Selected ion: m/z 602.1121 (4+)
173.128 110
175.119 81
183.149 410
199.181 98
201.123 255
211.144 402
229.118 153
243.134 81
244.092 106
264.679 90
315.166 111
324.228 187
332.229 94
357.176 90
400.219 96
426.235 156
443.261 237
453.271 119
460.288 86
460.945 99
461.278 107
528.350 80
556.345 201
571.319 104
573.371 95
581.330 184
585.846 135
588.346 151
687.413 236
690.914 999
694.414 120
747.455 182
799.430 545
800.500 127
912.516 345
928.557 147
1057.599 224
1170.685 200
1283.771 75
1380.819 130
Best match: KISNIQDILPLLEQIVQQGKK
Conf.: near certain, 99%
Competing matches: none in contention
Modified residues: none; Molecular formula: C108H189N29O32; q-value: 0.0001; Measured neutral mass: 2404.419 Da
Matched peaks: 332.229 [y3], 460.288 [y4], 588.346 [y5], 687.413 [y6], 800.500 [y7], 928.557 [y8], 1057.599 [y9], 1170.685 [y10], 585.846 [y10++], 1283.771 [y11], 1380.819 [y12], 690.914 [y12++], 460.945 [y12+++], 747.455 [y13++], 443.261 [b4], 556.345 [b5], 799.430 [b7], 400.219 [b7++], 912.516 [b8], 571.319 [y5-NH3], 426.235 [b4-NH3], 528.350 [a5], 173.128 [internal IS-CO], 183.149 [internal LP-CO], 201.123 [internal IS], 211.144 [internal LP], 229.118 [internal DI], 243.134 [internal LE], 244.092 [internal QD], 315.166 [internal ISN], 324.228 [internal ILP], 357.176 [internal IQD], 453.271 [internal PLLE], 581.330 [internal PLLEQ], 694.414 [internal PLLEQI], 461.278 [y12+++ iso1]

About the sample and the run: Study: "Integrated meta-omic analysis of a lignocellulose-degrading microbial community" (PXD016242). Sample conditions: organism: SEM1b microbial consortium (Ruminiclostridium thermocellum, Coprothermobacter proteolyticus, Methanothermobacter thermautotrophicus and others); material: cells from culture; medium: spruce cellulose medium; time: 23 h. Proteolysis was carried out with trypsin. MS/MS on Q Exactive, fragmentation by HCD.